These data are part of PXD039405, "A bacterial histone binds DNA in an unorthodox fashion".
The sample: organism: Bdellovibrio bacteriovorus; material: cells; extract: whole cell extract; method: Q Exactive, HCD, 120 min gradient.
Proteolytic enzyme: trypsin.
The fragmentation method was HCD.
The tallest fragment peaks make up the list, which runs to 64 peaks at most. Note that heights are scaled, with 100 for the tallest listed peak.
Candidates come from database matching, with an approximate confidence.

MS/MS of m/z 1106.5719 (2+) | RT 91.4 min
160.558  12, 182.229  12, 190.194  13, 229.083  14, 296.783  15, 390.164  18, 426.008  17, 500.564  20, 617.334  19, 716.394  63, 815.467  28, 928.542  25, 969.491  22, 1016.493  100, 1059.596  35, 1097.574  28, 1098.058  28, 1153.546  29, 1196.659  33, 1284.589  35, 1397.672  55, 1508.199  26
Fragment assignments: 1016.493: y9, 1153.546: y10 +H, 1284.589: y11 +M, 1397.672: y12 +L, 617.334: b5, 716.394: b6 +V, 815.467: b7 +V, 928.542: b8 +L, 1059.596: b9 +M, 1196.659: b10 +H, 969.491: b17 2+, 1097.574: parent-H2O 2+, 1098.058: parent-NH3 2+, 390.164: PYE internal
Assignment: KPYEVVVLMHPDASLEEQK
Confidence in the match: fairly high, 90%
Modified residues: none; Precursor mass error: +2.1 ppm; Explained intensity: 80%; Bonds covered: 7 of 18; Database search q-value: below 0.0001; Observed mass: 2211.129 Da; Residues the ladder does not order: K1-V5, P11-E17, Q18-K19